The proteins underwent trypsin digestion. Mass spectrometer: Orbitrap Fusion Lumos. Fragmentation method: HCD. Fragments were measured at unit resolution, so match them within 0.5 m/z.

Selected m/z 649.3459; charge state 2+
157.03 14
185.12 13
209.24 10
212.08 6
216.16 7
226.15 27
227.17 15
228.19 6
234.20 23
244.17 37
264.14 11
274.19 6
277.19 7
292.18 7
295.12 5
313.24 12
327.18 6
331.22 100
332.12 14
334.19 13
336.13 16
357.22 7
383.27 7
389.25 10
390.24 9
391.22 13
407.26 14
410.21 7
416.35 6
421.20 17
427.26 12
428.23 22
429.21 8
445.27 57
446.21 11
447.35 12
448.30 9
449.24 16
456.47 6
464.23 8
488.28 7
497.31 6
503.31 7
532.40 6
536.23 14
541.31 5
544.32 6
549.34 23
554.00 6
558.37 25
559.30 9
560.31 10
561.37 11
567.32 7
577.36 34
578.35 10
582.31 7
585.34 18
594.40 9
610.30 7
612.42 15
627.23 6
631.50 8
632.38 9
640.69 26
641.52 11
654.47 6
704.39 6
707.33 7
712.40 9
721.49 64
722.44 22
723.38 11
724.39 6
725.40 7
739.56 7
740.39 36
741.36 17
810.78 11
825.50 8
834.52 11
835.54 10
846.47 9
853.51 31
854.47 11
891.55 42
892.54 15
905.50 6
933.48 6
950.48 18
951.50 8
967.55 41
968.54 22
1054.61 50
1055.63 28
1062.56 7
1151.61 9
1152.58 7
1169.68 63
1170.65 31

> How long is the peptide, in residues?
Peptide length = 11 residues.

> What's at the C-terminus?
K, that is, lysine.

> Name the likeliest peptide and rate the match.
1) KDYGIYINPSK, confident

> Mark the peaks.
{"b2-H2O": 226.15, "y2": 234.20, "b2": 244.17, "y3-H2O": 313.24, "y3": 331.22, "b3-H2O": 389.25, "b3": 407.26, "y4-H2O or b7^2": 427.26, "y4-NH3": 428.23, "y4-NH3+i": 429.21, "y4": 445.27, "b4": 464.23, "y5-NH3": 541.31, "a5": 549.34, "y5": 558.37, "b5-NH3": 560.31, "b5": 577.36, "b5+i": 578.35, "y10^2": 585.34, "precursor-H2O^2": 640.69, "y6-NH3": 704.39, "a6": 712.40, "y6": 721.49, "b6": 740.39, "b6+i": 741.36, "a7": 825.50, "y7": 834.52, "b7": 853.51, "b7+i": 854.47, "y8": 891.55, "y8+i": 892.54, "b8-NH3": 950.48, "b8-NH3+i": 951.50, "b8": 967.55, "b8+i": 968.54, "y9": 1054.61, "y9+i": 1055.63, "b10": 1151.61, "y10": 1169.68, "y10+i": 1170.65}

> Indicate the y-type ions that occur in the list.
y2, y3, y4, y5, y6, y7, y8, y9 and y10.